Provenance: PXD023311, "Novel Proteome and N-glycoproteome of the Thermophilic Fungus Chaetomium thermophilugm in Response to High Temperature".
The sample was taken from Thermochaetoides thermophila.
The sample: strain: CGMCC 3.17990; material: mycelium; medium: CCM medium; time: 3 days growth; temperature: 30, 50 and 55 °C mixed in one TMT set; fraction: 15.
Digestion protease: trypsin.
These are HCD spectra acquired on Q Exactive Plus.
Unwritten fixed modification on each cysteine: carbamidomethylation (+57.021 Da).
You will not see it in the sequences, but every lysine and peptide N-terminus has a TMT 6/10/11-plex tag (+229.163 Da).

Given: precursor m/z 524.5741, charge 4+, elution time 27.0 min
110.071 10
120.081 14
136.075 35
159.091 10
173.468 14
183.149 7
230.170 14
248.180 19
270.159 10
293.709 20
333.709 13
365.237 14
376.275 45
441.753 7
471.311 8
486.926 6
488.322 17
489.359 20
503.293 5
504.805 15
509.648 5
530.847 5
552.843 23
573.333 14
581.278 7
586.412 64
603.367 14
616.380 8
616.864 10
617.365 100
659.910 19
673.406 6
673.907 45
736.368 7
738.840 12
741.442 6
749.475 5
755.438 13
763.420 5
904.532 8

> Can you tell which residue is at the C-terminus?
K = lysine.

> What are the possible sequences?
AGLFKEEIYPIK
Confidence: 0.99
Other candidates: none

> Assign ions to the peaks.
| m/z | ion |
|---|---|
| 376.275 | y1+ |
| 489.359 | y2+ |
| 586.412 | y3+ |
| 293.709 | y3++ |
| 749.475 | y4+ |
| 471.311 | b3+ |
| 488.322 | b5++ |
| 552.843 | b6++ |
| 617.365 | b7++ |
| 673.907 | b8++ |
| 755.438 | b9++ |
| 763.420 | int(FKEE) |
| 120.081 | immonium F |
| 136.075 | immonium Y |
| 230.170 | whole tag |